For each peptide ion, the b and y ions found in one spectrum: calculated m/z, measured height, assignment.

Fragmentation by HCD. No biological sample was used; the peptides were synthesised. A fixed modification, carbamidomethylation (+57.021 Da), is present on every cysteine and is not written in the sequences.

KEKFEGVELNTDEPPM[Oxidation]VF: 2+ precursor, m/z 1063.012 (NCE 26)
258.14 : 1 b2 | 265.15 : 1 y2 | 386.24 : 4 b3 | 509.24 : 17 y4 | 533.31 : 2 b4 |
606.30 : 100 y5 | 662.35 : 10 b5 | 695.85 : 2 b12^2 | 719.37 : 1 b6 | 735.34 : 9 y6 |
808.89 : 5 b14^2 | 818.44 : 15 b7 | 850.37 : 2 y7 | 857.42 : 3 b15^2 | 930.94 : 31 b16^2 |
947.48 : 9 b8 | 951.41 : 3 y8 | 980.47 : 57 b17^2 | 998.96 : 1 y17^2 | 1060.57 : 10 b9 |
1065.46 : 3 y9 | 1174.61 : 5 b10 | 1178.54 : 3 y10 | 1275.66 : 2 b11 | 1307.58 : 2 y11 |
1390.68 : 10 b12 | 1519.73 : 11 b13

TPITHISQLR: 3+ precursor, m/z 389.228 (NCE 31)
175.12 : 14 y1 | 199.11 : 5 b2 | 252.15 : 1 y4^2 | 275.65 : 2 b5^2 | 288.20 : 6 y2 |
308.69 : 5 y5^2 | 312.19 : 6 b3 | 332.19 : 1 b6^2 | 377.22 : 56 y6^2 | 413.24 : 1 b4 |
416.26 : 15 y3 | 427.75 : 61 y7^2 | 484.29 : 35 y8^2 | 503.29 : 100 y4 | 532.81 : 30 y9^2 |
550.30 : 3 b5 | 616.38 : 57 y5 | 753.44 : 22 y6 | 854.48 : 26 y7 | 967.57 : 3 y8

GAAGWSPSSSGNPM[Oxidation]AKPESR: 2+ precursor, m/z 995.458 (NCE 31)
175.12 : 9 y1 | 200.10 : 5 b3 | 257.12 : 9 b4 | 262.15 : 20 y2 | 443.20 : 11 b5 |
488.25 : 100 y4 | 530.24 : 22 b6 | 616.34 : 18 y5 | 687.38 : 11 y6 | 730.84 : 43 y14^2 |
774.36 : 20 y15^2 | 895.91 : 8 y17^2 | 931.47 : 32 y8 | 1045.51 : 5 y9 | 1059.45 : 9 b12 |
1102.53 : 7 y10 | 1189.56 : 13 y11 | 1276.59 : 8 y12 | 1363.63 : 5 y13 | 1374.57 : 4 b15 |
1460.68 : 54 y14 | 1547.71 : 20 y15

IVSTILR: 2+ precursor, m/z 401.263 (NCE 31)
175.12 : 12 y1 | 213.16 : 10 b2 | 288.20 : 4 y2 | 300.19 : 1 b3 | 401.24 : 1 b4 |
401.29 : 5 y3 | 502.33 : 6 y4 | 589.37 : 100 y5 | 688.44 : 22 y6

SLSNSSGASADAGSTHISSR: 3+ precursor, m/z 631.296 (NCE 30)
175.12 : 8 y1 | 201.12 : 99 b2 | 262.15 : 11 y2 | 288.16 : 21 b3 | 300.17 : 6 y5^2 |
349.18 : 53 y3 | 402.20 : 5 b4 | 422.72 : 11 y8^2 | 458.24 : 31 y9^2 | 462.27 : 23 y4 |
489.23 : 11 b5 | 515.75 : 16 y10^2 | 551.27 : 28 y11^2 | 594.78 : 70 y12^2 | 599.33 : 23 y5 |
630.30 : 35 y13^2 | 658.81 : 91 y14^2 | 700.37 : 17 y6 | 702.33 : 100 y15^2 | 745.85 : 81 y16^2 |
787.41 : 19 y7 | 802.87 : 29 y17^2 | 844.43 : 57 y8 | 846.38 : 89 y18^2 | 915.46 : 45 y9 |
1030.49 : 45 y10 | 1101.53 : 26 y11 | 1188.56 : 31 y12 | 1316.62 : 7 y14

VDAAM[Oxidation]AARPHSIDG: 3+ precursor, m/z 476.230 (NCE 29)
191.07 : 14 y2 | 215.10 : 53 b2 | 286.14 : 8 b3 | 304.15 : 4 y3 | 391.20 : 32 y7^2 |
462.24 : 6 y9^2 | 518.75 : 4 b10^2 | 535.76 : 19 y10^2 | 562.27 : 8 b11^2 | 571.27 : 30 y11^2 |
606.79 : 69 y12^2 | 625.29 : 16 y6 | 646.29 : 2 b7 | 664.31 : 100 y13^2 | 676.32 : 2 b13^2 |
781.40 : 15 y7 | 802.39 : 2 b8 | 852.43 : 14 y8 | 923.47 : 21 y9 | 1070.50 : 7 y10 |
1141.54 : 2 y11